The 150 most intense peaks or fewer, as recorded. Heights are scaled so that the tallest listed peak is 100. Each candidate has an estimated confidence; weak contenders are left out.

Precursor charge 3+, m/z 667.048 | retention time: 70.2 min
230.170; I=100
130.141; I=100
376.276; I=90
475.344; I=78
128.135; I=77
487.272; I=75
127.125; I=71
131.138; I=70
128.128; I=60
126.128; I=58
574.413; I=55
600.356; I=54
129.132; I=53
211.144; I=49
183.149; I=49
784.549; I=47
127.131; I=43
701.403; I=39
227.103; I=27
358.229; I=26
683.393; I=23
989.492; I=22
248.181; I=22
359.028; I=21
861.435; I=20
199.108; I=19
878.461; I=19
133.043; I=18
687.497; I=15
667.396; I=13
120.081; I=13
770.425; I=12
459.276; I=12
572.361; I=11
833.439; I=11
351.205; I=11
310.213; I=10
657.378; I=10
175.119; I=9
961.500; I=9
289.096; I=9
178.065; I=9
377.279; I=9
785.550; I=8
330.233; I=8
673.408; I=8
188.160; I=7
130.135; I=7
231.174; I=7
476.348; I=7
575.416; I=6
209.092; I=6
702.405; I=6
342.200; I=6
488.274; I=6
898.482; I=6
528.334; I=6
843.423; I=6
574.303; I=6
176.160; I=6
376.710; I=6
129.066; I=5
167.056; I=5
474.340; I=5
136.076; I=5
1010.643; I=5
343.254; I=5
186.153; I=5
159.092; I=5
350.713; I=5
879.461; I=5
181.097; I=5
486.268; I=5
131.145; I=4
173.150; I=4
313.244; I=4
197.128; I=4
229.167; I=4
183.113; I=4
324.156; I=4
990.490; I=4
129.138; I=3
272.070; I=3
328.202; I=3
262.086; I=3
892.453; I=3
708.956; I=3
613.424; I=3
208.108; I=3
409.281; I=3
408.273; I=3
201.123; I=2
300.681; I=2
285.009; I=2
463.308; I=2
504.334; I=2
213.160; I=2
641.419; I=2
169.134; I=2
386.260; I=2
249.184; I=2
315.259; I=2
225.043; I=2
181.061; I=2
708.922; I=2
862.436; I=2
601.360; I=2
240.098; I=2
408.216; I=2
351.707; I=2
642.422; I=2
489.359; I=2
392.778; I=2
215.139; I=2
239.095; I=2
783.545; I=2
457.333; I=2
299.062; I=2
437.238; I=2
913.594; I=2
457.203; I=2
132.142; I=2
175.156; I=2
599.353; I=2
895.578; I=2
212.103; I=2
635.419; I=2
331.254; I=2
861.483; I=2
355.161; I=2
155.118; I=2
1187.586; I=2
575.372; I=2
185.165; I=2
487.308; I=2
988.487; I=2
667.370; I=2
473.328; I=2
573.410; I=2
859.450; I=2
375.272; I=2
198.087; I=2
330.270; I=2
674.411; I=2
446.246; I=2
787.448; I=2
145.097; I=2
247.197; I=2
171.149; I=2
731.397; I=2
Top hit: [TMT6plex]-QELTC[Carbamidomethyl]QPEPLVVK[TMT6plex] (firm)
PTMs: a TMT 6/10/11-plex tag on the N-terminus, carbamidomethylation on C5 and a TMT 6/10/11-plex tag on K13 | Formula: C83[13C]8H153N19[15N]2O26S | Theoretical neutral mass: 1998.1225 Da | Bond coverage: 12 of 12 | Peptide ends: one end was not made by the enzyme
Peak assignments: y1 at 376.276; y2 at 475.344; y3 at 574.413; y4 at 687.497; y5 at 784.549; y5²⁺ at 392.778; y6 at 913.594; y7 at 1010.643; b1 at 358.229; b2 at 487.272; b3 at 600.356; b4 at 701.403; b5 at 861.435; b6 at 989.492; y2-H2O at 457.333; y6-H2O at 895.578; b4-H2O at 683.393; b5-H2O at 843.423; a1 at 330.233; a2 at 459.276; a3 at 572.361; a4 at 673.408; a5 at 833.439; a6 at 961.500; int PL-CO at 183.149; int LV-CO at 185.165; int LT-H2O at 197.128; int PE-CO at 199.108; int PE-H2O at 209.092; int PL at 211.144; int LV at 213.160; int LT at 215.139; int PE at 227.103; int TC[Carbamidomethyl] at 262.086; int C[Carbamidomethyl]Q at 289.096; int PLV at 310.213; int PEP at 324.156; int QPE at 355.161; int PLVV at 409.281; int PEPL at 437.238; imm C(cam) at 133.043; tag ion at 230.170; reporter ion at 126.128; reporter ion at 127.125; reporter ion at 127.131; reporter ion at 128.128; reporter ion at 128.135; reporter ion at 129.132; reporter ion at 129.138; reporter ion at 130.135; reporter ion at 130.141; reporter ion at 131.138; reporter ion at 131.145; reporter ion isotope at 132.142; tag ion isotope at 231.174; y1 isotope at 377.279; y2 isotope at 476.348; b2 isotope at 488.274; y3 isotope at 575.416; b3 isotope at 601.360; a4 isotope at 674.411; b4 isotope at 702.405; y5 isotope at 785.550; b5 isotope at 862.436; b6 isotope at 990.490

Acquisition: This sample is of Mus musculus origin. The sample: material: liver. Cleavage enzyme: trypsin. The measurements were made on Q Exactive HF.